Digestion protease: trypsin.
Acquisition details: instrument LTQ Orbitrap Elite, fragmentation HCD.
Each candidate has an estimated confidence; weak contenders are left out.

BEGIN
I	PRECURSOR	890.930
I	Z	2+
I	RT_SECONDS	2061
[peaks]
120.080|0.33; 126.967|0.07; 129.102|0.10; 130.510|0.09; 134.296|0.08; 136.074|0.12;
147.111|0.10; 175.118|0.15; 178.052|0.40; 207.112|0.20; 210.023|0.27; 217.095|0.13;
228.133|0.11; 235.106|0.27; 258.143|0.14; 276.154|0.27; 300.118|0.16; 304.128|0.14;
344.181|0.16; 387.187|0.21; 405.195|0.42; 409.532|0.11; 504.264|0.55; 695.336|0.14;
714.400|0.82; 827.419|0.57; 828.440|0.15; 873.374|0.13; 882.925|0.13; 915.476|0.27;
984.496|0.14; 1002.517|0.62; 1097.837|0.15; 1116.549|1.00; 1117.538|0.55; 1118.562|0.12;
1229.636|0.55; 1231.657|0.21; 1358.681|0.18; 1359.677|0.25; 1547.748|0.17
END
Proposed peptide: FSSTELNSSNPIVEEK (99%)
Modified residues: none
Monoisotopic mass: 1779.8527 Da
Explained intensity: 66%
Backbone bonds with an ion: 12 of 15
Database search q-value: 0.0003
Stretches of unproven order: F1-S2, S3-T4, P11-I12
Peaks accounted for:
* 120.080 = immonium F
* 129.102 = y1-H2O
* 147.111 = y1
* 207.112 = a2
* 217.095 = b2-H2O
* 228.133 = LN internal
* 235.106 = b2
* 258.143 = y2-H2O
* 276.154 = y2
* 304.128 = b3-H2O
* 344.181 = TEL internal
* 387.187 = y3-H2O
* 405.195 = y3
* 504.264 = y4
* 714.400 = y6
* 828.440 = y7
* 915.476 = y8
* 984.496 = y9-H2O
* 1002.517 = y9
* 1116.549 = y10
* 1229.636 = y11
* 1358.681 = y12
* 1359.677 = y12 13C